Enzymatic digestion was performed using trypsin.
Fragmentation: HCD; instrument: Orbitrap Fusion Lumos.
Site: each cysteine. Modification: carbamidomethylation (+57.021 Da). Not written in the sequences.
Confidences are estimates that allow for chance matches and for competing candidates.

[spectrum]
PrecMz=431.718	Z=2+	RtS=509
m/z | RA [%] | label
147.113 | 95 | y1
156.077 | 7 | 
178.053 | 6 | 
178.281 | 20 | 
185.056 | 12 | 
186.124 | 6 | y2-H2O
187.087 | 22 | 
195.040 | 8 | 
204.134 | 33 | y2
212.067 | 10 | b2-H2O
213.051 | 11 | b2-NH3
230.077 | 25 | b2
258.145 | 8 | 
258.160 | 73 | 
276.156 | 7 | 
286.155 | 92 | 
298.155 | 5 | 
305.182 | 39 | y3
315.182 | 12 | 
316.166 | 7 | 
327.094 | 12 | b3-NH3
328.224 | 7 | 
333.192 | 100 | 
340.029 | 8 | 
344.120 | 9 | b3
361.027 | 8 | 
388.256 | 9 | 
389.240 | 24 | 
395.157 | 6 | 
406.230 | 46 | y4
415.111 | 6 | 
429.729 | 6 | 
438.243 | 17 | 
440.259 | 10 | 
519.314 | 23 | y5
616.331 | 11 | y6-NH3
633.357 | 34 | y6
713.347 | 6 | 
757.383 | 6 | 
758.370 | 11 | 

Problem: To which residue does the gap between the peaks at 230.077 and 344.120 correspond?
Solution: Observed 114.043, residue mass 114.043, matched to asparagine (N).

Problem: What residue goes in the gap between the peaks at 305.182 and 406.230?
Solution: The peaks are 101.048 apart, matching threonine (T) with residue mass 101.048.

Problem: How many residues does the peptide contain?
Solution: 8 residues.

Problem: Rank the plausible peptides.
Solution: {"DNNLTTGK": "probable, 95%"}

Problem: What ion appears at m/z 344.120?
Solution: The signal at m/z 344.120 corresponds to b3, namely the first 3 residues (DNN), charge 1+.

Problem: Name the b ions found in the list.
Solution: b2 and b3.

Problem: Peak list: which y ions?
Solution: y1, y2, y3, y4, y5 and y6.